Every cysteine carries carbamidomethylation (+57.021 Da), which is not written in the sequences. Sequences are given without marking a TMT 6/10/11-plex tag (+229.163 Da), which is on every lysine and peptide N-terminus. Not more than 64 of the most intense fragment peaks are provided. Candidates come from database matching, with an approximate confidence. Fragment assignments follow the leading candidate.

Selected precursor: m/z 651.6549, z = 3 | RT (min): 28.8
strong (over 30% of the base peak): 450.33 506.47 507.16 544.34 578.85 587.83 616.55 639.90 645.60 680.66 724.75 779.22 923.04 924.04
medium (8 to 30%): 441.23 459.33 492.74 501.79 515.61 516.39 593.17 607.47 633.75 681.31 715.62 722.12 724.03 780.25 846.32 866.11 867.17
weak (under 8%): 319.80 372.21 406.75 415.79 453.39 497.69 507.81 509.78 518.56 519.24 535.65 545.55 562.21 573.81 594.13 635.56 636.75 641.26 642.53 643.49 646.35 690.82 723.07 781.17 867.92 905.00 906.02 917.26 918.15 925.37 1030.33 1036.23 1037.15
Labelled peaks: y5 at 593.17 | y6 at 722.12 | y7 at 779.22 | y8 at 866.11 | y9 at 923.04 | y10 at 1036.23 | y10++ at 518.56 | y11++ at 562.21 | b7 at 917.26 | b7++ at 459.33 | b8 at 1030.33 | b8++ at 515.61 | b9++ at 544.34 | b10++ at 587.83 | b11++ at 616.55 | b12++ at 680.66 | b13++ at 724.75 | b15++ at 846.32 | b10-H2O++ at 578.85 | b11-H2O++ at 607.47 | prec-H2O+++ at 645.60 | y5 isotope at 594.13 | y6 isotope at 723.07 | y7 isotope at 780.25 | y8 isotope at 867.17 | y9 isotope at 924.04
Proposed peptide: THSTSSSIGSGESPFSR [almost certain]
Chemical formula: C78[13C]4H130N23[15N]O31
Calculated mass: 1951.9438 Da
Intensity explained: 58%
Cleavages seen: 9 of 16
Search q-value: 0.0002
Protein match: Protein NDRG3 (Ndrg3, Q9QYF9)
Taxon: Mus musculus

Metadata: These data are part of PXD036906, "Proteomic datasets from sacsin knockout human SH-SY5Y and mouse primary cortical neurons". The sample originates from Mus musculus. Digestion of the proteins employed trypsin. Fragmentation by CID. Expect fragment mass errors of up to 0.5 m/z.